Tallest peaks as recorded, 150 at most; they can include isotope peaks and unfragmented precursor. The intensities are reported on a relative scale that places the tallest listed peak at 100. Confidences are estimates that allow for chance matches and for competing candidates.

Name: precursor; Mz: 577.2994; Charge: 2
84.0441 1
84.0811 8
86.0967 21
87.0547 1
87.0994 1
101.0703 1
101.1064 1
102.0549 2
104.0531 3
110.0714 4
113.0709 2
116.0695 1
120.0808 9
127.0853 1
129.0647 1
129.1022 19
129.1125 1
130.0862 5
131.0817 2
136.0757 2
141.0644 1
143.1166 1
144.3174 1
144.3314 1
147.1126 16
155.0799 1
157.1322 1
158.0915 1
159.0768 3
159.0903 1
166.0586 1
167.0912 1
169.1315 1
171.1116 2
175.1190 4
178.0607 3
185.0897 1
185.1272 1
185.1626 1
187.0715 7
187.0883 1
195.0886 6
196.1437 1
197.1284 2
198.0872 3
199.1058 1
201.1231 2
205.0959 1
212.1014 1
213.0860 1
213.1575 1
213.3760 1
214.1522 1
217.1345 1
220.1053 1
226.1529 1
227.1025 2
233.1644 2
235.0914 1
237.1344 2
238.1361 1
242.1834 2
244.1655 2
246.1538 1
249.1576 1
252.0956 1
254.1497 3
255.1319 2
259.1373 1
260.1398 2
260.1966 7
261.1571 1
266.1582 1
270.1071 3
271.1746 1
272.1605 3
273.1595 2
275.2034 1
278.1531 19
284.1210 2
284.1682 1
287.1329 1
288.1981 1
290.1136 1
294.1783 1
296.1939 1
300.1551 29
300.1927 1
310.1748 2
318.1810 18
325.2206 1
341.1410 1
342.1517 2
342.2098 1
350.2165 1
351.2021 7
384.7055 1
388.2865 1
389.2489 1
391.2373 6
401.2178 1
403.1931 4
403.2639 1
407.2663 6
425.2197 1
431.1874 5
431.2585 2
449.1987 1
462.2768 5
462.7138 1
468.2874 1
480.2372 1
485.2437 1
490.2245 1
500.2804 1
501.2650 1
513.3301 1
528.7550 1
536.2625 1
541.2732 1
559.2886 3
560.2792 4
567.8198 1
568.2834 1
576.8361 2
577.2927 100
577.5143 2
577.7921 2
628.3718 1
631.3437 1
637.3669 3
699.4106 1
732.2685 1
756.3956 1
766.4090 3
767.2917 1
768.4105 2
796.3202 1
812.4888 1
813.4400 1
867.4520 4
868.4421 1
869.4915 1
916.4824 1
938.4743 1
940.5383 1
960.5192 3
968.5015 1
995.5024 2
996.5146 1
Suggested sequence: GTGATETFTIR
Probability correct: 0.90
Elemental formula: C49H80N14O18 | Calculated monoisotopic mass: 1152.5775 Da | Error: +5.8 ppm | Share of listed intensity explained: 36% | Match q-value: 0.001 | Source protein: Large ribosomal subunit protein bL19 (rplS, A0A223V973) | Observed mass: 1152.584 Da
Interpreted peaks: 175.12: y1+, 288.20: y2+, 389.25: y3+, 637.37: y5+, 766.41: y6+, 867.45: y7+, 995.50: y9+, 159.08: b2+, 287.13: b4+, 158.09: y1-NH3+, 271.17: y2-NH3+, 425.22: y7-H2O++, 141.06: b2-H2O+, 198.09: b3-H2O+, 131.08: a2+, 568.28: parent-H2O++, 577.29: parent++, 84.04: imm. E-H2O, 86.10: imm. L/I, 102.05: imm. E, 120.08: imm. F, 129.11: imm. R, 87.10: imm. L/I 13C, 577.79: parent++ 13C, 996.51: y9+ 13C

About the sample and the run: This sample is of Maribacter sp. MAR_2009_72 origin. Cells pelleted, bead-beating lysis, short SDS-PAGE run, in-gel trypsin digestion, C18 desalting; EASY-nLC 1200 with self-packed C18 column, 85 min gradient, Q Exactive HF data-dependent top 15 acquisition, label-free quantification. Conditions of this sample: strain: MAR_2009_72 (DSM 29384); material: cells; medium: HaHa_100V with 0.3 g/L casamino acids; treatment: galactose; dose: 2 g/L; time: harvest at OD600 0.25. The digesting enzyme was trypsin. Acquisition: HCD on Q Exactive HF.